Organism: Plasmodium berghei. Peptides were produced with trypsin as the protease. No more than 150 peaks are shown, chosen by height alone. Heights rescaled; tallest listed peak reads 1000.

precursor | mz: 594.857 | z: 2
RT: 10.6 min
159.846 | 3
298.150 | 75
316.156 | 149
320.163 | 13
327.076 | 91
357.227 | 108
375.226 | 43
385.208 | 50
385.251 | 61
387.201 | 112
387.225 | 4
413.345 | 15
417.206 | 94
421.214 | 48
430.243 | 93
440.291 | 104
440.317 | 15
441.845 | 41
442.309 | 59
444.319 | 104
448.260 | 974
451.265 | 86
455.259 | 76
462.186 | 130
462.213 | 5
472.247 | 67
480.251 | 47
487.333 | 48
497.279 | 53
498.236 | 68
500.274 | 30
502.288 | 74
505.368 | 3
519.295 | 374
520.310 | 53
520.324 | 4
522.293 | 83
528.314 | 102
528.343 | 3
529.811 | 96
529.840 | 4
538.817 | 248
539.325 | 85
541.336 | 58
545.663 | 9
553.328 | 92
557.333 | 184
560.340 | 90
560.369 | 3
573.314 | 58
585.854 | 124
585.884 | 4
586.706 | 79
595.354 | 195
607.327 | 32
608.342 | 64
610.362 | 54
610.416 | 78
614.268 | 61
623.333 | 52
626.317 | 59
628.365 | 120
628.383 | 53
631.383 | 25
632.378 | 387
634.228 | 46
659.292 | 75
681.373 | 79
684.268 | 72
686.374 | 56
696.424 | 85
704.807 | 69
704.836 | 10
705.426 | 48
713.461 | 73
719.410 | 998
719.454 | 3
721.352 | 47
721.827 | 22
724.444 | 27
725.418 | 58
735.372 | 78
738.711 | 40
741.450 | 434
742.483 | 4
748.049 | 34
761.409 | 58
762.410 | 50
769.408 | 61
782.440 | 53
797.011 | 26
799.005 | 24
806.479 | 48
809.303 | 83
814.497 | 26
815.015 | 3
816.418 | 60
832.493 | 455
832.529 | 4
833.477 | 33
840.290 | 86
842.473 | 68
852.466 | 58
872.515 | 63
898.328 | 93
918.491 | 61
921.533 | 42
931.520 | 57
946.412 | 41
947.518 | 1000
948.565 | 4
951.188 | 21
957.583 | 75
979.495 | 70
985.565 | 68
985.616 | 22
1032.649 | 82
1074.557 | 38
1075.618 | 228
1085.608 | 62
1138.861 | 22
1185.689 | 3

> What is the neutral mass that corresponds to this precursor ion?
1187.699 Da = 2 × (m/z − 1.00728).

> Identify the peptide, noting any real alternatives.
IKDLSLAPFGK, firm, 99%

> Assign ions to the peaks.
947.518	y9
719.410	y7
448.260	y4
832.493	y8
741.450	b7
632.378	y6
519.295	y5
1075.618	y10
557.333	b5
585.854	precursor-H2O++
430.243	y4-H2O
957.583	a9
713.461	a7
985.565	b9
814.497	y8-H2O